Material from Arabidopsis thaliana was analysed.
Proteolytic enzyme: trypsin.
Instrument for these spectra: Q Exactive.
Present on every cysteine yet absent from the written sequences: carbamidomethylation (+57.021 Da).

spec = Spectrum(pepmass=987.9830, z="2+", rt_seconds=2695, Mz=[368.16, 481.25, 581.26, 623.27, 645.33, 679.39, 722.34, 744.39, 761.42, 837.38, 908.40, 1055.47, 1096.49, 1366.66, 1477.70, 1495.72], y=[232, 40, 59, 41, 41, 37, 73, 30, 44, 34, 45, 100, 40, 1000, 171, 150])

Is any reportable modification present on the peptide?
No reportable modification.

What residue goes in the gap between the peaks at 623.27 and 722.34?
A difference of 99.07 is observed; it matches valine (V), residue mass 99.07.

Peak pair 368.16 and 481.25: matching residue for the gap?
The difference is 113.09, which corresponds to leucine or isoleucine (L/I), residue mass 113.08.

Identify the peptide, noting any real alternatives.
{"GYFIQPTIFADVTEDMK": 0.99}

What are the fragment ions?
368.16,b_3
481.25,b_4
623.27,y_5
645.33,int PTIFAD
722.34,y_6
837.38,y_7
908.40,y_8
1055.47,y_9
1366.66,y_12
1477.70,y_13-17

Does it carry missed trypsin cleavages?
Zero missed sites.

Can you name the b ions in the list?
b3 and b4.